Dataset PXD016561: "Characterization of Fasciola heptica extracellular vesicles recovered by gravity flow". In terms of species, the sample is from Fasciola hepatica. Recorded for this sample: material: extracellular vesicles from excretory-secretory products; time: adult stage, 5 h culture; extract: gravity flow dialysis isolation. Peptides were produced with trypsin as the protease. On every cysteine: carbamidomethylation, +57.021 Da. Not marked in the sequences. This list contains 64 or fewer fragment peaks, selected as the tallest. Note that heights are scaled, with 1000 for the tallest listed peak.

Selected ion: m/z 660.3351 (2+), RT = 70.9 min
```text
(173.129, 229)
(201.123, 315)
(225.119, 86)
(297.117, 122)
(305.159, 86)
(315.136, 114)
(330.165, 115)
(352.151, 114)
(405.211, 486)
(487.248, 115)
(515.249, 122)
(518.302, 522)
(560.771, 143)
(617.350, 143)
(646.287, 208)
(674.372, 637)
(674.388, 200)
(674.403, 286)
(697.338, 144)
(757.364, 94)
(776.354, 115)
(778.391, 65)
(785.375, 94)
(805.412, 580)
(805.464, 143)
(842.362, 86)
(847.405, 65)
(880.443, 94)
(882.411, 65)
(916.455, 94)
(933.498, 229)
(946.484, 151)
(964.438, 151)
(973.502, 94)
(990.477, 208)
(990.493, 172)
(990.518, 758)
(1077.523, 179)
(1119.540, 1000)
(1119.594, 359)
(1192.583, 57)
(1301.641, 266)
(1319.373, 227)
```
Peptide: SIEGQMGVLTER (99%)
Mods: none
Error: +0.4 ppm
Matched intensity: 48%
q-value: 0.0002
Precursor neutral mass: 1318.656 Da
Order not fixed by the main ion series: S1-I2, T10-R12
Marked peaks:
  173.129 a2
  201.123 b2
  330.165 b3
  405.211 y3
  487.248 y9-NH3++
  515.249 b5
  518.302 y4
  617.350 y5
  646.287 b6
  674.388 y6
  805.412 y7
  916.455 y8-NH3
  933.498 y8
  990.493 y9
  1119.540 y10